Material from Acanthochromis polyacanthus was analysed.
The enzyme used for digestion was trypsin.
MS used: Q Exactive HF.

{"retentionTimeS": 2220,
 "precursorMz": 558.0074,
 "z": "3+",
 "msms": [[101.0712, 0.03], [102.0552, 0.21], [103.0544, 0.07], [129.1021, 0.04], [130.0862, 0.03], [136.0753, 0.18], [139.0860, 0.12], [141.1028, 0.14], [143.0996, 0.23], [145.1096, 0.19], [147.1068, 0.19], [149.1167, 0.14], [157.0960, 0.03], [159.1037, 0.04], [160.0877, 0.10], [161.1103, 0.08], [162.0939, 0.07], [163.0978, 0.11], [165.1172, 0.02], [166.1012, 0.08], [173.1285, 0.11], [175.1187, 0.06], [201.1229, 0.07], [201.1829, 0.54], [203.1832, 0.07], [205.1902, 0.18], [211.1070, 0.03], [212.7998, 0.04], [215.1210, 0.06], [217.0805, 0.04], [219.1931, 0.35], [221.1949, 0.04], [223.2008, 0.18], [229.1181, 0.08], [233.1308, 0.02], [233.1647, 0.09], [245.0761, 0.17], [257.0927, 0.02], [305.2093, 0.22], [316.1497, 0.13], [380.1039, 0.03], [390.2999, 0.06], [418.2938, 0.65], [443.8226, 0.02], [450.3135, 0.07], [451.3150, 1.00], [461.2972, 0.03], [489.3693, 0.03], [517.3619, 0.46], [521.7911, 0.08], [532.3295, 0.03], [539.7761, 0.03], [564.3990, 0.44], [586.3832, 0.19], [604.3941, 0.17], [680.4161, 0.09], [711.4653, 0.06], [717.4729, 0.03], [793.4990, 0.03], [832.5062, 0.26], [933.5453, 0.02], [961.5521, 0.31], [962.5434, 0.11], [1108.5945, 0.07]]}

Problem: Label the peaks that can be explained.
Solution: 451.3150: y(1); 564.3990: y(2); 711.4653: y(3); 418.2938: b(1); 517.3619: b(2); 604.3941: b(3); 717.4729: b(4); 832.5062: b(5); 961.5521: b(6); 586.3832: b(3)-18; 390.2999: a(1); 489.3693: a(2); 933.5453: a(6); 173.1285: int SL-28; 201.1229: int SL; 217.0805: int DE-28; 229.1181: int LD; 245.0761: int DE; 316.1497: int SLD; 102.0552: Imm-E; 305.2093: tag ion

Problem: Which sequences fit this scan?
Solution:
1. [iTRAQ8plex]-LVSLDEFLK[iTRAQ8plex], probability 0.99

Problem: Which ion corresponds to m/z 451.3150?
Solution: Peak m/z 451.3150 -> y(1): the last residue (K), charge 1+.